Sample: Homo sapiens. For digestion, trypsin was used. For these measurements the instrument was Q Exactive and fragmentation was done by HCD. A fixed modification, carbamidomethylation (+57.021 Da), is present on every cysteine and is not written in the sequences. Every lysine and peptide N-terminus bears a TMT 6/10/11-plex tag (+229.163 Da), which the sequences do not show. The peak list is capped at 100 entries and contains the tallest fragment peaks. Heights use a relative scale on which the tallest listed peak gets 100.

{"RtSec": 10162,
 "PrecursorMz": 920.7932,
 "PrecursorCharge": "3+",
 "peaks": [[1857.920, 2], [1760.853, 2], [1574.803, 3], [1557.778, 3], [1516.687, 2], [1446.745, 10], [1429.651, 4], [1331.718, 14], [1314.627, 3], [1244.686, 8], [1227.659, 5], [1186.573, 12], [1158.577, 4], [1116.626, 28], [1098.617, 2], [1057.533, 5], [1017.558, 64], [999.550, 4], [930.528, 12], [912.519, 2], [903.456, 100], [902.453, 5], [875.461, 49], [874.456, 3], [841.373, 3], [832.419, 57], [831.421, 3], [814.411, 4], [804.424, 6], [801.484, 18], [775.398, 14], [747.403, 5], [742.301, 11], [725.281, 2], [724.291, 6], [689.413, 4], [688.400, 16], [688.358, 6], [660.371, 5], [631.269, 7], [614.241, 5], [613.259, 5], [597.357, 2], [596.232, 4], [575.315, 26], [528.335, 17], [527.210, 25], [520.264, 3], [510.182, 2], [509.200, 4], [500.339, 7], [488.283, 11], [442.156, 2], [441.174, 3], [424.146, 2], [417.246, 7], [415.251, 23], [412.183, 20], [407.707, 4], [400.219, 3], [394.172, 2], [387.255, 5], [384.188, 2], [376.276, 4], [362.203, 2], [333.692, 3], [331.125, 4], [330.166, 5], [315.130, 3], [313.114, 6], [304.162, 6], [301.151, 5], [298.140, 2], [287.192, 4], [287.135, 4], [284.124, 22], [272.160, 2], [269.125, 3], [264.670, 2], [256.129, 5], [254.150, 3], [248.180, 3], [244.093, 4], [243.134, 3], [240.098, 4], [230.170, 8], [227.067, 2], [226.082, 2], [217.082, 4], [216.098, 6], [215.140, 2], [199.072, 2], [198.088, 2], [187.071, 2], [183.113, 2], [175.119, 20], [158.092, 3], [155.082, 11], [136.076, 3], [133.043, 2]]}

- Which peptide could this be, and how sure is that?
  GQLCSGAPGEQDSQVSEILSALER
Match probability: 99%
Alternative assignments: none found

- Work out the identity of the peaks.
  [(175.119, "y1"), (304.162, "y2"), (417.246, "y3"), (488.283, "y4"), (575.315, "y5"), (688.400, "y6"), (801.484, "y7"), (930.528, "y8"), (1017.558, "y9"), (1116.626, "y10"), (1244.686, "y11"), (1331.718, "y12"), (1446.745, "y13"), (1574.803, "y14"), (1760.853, "y16"), (1857.920, "y17"), (287.192, "b1"), (415.251, "b2"), (528.335, "b3"), (775.398, "b5"), (832.419, "b6"), (903.456, "b7"), (1057.533, "b9"), (1186.573, "b10"), (1314.627, "b11"), (1429.651, "b12"), (1516.687, "b13"), (158.092, "y1-NH3"), (287.135, "y2-NH3"), (400.219, "y3-NH3"), (912.519, "y8-H2O"), (999.550, "y9-H2O"), (1098.617, "y10-H2O"), (1227.659, "y11-NH3"), (1557.778, "y14-NH3"), (814.411, "b6-H2O"), (387.255, "a2"), (500.339, "a3"), (747.403, "a5"), (804.424, "a6"), (875.461, "a7"), (1158.577, "a10"), (155.082, "int PG"), (187.071, "int GE"), (198.088, "int SQ-H2O"), (199.072, "int SE-H2O"), (215.140, "int EI-CO"), (216.098, "int SQ"), (217.082, "int SE"), (243.134, "int EI"), (244.093, "int QD"), (254.150, "int LSA-H2O"), (272.160, "int LSA"), (284.124, "int PGE"), (313.114, "int QDS-H2O"), (315.130, "int GEQ"), (330.166, "int SEI"), (331.125, "int QDS"), (412.183, "int PGEQ"), (527.210, "int PGEQD"), (614.241, "int PGEQDS"), (133.043, "immonium C(cam)"), (230.170, "intact tag")]